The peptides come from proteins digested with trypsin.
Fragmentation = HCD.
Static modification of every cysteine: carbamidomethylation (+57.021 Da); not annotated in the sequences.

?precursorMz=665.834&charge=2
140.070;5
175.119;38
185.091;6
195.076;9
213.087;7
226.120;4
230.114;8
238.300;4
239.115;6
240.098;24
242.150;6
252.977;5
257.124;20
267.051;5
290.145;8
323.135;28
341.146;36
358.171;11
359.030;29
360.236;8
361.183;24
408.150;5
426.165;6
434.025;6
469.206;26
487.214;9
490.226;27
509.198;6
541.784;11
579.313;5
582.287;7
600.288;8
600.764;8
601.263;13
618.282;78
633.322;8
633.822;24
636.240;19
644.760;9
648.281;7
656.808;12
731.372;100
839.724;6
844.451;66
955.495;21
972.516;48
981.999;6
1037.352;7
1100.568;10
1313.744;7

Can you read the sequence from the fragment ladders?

Precursor m/z 665.834, charge 2+, neutral mass 1329.653 Da.

For the y series, read from the C-terminus and start from water plus a proton (19.018):
y1 175.119: +156.101 = R
y2 290.145: +115.026 = D
y3 361.183: +71.038 = A
y4 490.226: +129.043 = E
y5 618.282: +128.056 = Q
y6 731.372: +113.090 = L/I
y7 844.451: +113.079 = L/I
y8 972.516: +128.065 = Q
y9 1100.568: +128.052 = Q
How far from the last y ion to MH+? 230.09 = a mass that would fit E + T, or M + V

b ladder as read from the N-terminus, with a proton (1.007) as the base:
b 487.214: +486.207 = an unread stretch
b 600.288: +113.074 = L/I

Sequence with mass gaps: [230.09]QQLLQEADR. L is written for L/I.

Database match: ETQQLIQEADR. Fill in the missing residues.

The gap of 230.09 is ET, calculated 230.090.
Total: 1329.652 Da calculated, 1329.653 Da from the precursor.

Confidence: secure, 99%
Fragment ions:
mz,ion
731.37,y6
618.28,y5
844.45,y7
972.52,y8
175.12,y1
341.15,b3-H2O
490.23,y4
469.21,b4-H2O
361.18,y3
955.50,y8-NH3
257.12,internal QQ
601.26,y5-NH3
358.17,internal TQQ
541.78,y9-H2O++
1100.57,y9
487.21,b4
230.11,internal TQ
600.29,b5
290.15,y2
582.29,b5-H2O
213.09,b2-H2O
242.15,internal QL